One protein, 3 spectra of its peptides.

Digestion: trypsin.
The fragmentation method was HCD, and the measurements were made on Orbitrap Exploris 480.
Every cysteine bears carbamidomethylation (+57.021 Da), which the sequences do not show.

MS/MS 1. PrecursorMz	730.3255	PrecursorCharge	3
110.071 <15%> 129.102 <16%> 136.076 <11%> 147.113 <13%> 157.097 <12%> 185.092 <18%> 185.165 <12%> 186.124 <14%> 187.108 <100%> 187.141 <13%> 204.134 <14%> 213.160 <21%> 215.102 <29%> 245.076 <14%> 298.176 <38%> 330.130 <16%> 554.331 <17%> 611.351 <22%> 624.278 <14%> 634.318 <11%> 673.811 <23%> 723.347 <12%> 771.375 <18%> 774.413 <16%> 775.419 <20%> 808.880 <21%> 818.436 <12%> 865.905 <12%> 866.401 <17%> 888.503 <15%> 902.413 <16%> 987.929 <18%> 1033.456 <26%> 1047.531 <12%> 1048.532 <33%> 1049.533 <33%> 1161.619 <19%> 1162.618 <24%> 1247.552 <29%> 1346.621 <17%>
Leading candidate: DVDENGNVVDVMMHDTSVGR, probability 99%
Assigned peaks:
110.071: imm(H)
129.102: int(VG-CO)
157.097: int(VG)
187.108: a2
215.102: b2
245.076: int(DE)
330.130: b3
624.278: y11^2+
634.318: y6
673.811: y12^2+
723.347: y13^2+
771.375: y7
808.880: y15^2+
865.905: y16^2+
866.401: y16^2+ M+1
902.413: y8
987.929: y18^2+
1033.456: y9
1247.552: y11
1346.621: y12
Apparently also in the isolation window: SPIICLYGPPGVGK (2+), giving y1 147.113, b2 185.092, y2 204.134, b3 298.176, y6 554.331, y7 611.351, y8 774.413, y10 1047.531

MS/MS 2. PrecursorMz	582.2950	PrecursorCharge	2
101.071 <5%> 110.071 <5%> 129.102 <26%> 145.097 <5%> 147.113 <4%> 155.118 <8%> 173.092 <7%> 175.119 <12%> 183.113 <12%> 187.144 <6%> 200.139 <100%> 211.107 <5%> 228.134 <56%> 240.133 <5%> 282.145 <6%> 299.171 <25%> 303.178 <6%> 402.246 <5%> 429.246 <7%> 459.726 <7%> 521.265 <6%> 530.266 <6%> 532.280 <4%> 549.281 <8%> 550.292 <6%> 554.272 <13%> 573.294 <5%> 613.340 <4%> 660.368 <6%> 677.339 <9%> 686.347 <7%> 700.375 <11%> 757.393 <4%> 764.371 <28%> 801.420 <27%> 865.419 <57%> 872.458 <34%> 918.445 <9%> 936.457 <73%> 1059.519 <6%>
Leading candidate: NLATSQM(+15.99)VQR, probability 99%
Assigned peaks:
101.071: imm(Q)
145.097: int(AT-CO)
173.092: int(AT)
175.119: y1
200.139: a2
211.107: b2-NH3
228.134: b2
282.145: b3-NH3
299.171: b3
303.178: y2
402.246: y3
459.726: y8-H2O^2+
549.281: y4
573.294: p-H2O^2+
613.340: y5-CH4SO
677.339: y5
700.375: y6-CH4SO
764.371: y6
801.420: y7-CH4SO
865.419: y7
872.458: y8-CH4SO
918.445: y8-H2O
936.457: y8

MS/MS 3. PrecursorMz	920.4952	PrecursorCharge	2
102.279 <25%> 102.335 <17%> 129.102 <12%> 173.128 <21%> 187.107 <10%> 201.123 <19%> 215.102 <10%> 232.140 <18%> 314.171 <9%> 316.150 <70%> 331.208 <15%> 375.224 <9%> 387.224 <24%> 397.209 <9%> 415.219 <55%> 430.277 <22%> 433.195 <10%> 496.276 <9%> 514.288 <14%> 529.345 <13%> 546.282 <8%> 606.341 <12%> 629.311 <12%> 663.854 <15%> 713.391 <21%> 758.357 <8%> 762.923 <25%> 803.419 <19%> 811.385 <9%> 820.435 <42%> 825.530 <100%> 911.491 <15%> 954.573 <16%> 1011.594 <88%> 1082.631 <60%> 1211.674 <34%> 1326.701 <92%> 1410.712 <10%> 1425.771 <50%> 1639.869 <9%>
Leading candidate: TVDVVDEAGEPAKVVVGR, probability 99%
Assigned peaks:
173.128: a2
187.107: int(VD-CO)
201.123: b2
215.102: int(VD)
232.140: y2
314.171: int(VDV)
316.150: b3
331.208: y3
387.224: a4
397.209: b4-H2O
415.219: b4
430.277: y4
496.276: b5-H2O
514.288: b5
529.345: y5
606.341: y12^2+
629.311: b6
663.854: y13^2+
713.391: y14^2+
758.357: b7
762.923: y15^2+
811.385: b8-H2O
820.435: y16^2+
825.530: y8
911.491: p-H2O^2+
954.573: y9
1011.594: y10
1082.631: y11
1211.674: y12
1326.701: y13
1410.712: b14
1425.771: y14
1639.869: y16

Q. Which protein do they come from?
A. DNA-directed RNA polymerase subunit beta' (rpoC, A0A139L2T7, Bacteroides intestinalis).

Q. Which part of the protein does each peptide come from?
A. DVDENGNVVDVMMHDTSVGR (565-584), NLATSQMVQR (903-912), TVDVVDEAGEPAKVVVGR (966-983).

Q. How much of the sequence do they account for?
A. Coverage = 48/1430 residues = 3%.